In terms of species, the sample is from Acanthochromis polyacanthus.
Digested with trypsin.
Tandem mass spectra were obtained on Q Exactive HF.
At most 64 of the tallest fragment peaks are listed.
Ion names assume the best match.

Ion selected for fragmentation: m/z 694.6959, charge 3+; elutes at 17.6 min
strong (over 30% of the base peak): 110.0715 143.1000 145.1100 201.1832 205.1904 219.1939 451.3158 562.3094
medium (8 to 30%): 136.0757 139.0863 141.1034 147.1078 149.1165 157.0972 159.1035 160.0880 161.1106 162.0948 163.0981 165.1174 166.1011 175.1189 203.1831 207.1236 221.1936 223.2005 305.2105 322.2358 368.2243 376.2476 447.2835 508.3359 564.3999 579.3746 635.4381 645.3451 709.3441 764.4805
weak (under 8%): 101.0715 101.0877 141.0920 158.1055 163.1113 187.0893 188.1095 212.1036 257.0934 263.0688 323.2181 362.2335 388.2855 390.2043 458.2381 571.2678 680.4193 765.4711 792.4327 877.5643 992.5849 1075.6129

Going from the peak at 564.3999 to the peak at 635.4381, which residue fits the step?
The distance between the peaks is 71.0382, which fits the residue mass of alanine (A), 71.0371.

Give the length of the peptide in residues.
The peptide has 13 residues.

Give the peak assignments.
{"451.32": "y1 +K[iTRAQ8plex]", "564.40": "y2 +L", "635.44": "y3 +A", "764.48": "y4 +E", "877.56": "y5 +I", "992.58": "y6 +D", "376.25": "b1 +[iTRAQ8plex]-A", "447.28": "b2 +A", "562.31": "b3 +D", "709.34": "b4 +M[Oxidation]", "645.35": "b4-64", "110.07": "immonium H", "305.21": "cleaved tag"}

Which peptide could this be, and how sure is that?
[iTRAQ8plex]-AADM[Oxidation]PHM[Oxidation]DIEALK[iTRAQ8plex]
Certainty: very strong